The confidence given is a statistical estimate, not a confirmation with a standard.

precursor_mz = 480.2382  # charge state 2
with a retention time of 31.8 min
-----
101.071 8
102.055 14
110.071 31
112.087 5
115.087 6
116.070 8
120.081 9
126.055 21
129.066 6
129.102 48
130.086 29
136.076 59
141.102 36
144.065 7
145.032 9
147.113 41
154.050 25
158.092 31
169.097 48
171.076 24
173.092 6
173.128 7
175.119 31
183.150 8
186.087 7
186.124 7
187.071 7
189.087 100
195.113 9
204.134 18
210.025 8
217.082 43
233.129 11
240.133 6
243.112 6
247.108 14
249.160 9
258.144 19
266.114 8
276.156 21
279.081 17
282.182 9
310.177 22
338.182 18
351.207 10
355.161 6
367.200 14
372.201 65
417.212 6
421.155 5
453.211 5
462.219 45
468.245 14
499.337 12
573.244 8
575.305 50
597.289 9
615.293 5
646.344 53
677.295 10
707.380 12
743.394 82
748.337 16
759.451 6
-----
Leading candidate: SEPAIGEEK
Probability: 99%
Next best: n/a
PTMs: none | Calculated monoisotopic mass: 958.4607 Da | Precursor error: +1.2 ppm | Cleavages seen: 6 of 8 | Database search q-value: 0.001 | Species: Bombyx mori | Measured neutral mass: 958.462 Da
Assigned peaks: 147.113: y1, 276.156: y2, 462.219: y4, 575.305: y5, 646.344: y6, 743.394: y7, 372.201: y7(2+), 217.082: b2, 129.102: y1-H2O, 130.086: y1-NH3, 258.144: y2-H2O, 189.087: a2, 141.102: internal PA-CO, 169.097: internal PA, 187.071: internal GE, 282.182: internal PAI, 468.245: internal PAIGE, 597.289: internal PAIGEE, 102.055: immonium E

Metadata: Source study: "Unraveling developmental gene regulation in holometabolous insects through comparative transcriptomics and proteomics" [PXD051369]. Origin (species): Bombyx mori. Experimental condition: material: whole animal; time: egg, freshly laid (white); stage: egg. Digested with trypsin. Tandem mass spectra were obtained on Orbitrap Exploris 480 by means of HCD fragmentation.